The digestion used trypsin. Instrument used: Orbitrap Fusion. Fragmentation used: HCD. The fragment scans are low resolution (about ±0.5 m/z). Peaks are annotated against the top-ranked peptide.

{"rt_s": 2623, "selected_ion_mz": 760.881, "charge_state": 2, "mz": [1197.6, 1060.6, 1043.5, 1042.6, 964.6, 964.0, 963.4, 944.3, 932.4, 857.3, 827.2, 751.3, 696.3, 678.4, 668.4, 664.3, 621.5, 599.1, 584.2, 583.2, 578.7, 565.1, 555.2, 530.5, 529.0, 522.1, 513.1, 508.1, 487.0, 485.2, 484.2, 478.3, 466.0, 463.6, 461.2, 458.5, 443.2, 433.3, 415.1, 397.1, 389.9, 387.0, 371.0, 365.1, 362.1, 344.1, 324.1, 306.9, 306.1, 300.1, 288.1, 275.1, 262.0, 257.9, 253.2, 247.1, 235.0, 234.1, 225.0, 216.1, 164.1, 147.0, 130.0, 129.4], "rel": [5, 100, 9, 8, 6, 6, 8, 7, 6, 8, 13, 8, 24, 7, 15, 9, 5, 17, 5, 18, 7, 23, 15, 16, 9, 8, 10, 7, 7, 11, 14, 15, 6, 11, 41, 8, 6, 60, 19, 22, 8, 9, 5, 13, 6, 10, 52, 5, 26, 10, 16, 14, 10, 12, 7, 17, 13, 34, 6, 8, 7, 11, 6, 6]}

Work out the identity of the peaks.
130.0 [y1-NH3]; 147.0 [y1]; 216.1 [y2-H2O]; 234.1 [y2]; 306.1 [b3-H2O]; 324.1 [b3]; 365.1 [y3]; 433.3 [a4 or y8^2]; 443.2 [b4-H2O]; 461.2 [b4]; 478.3 [y4]; 599.1 [y11^2]; 664.3 [y6]; 857.3 [b8]; 944.3 [b9]; 963.4 [y9]; 1042.6 [y10-H2O]; 1043.5 [b10]; 1060.6 [y10]; 1197.6 [y11]

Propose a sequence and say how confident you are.
VSHHPPSDSVLMSK
Reliability: secure
Runners-up: none in contention

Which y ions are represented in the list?
y1, y2, y3, y4, y6, y9, y10 and y11.

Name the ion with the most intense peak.
That's y10 at m/z 1060.6, in other words the last 10 residues (PPSDSVLMSK), charge 1+.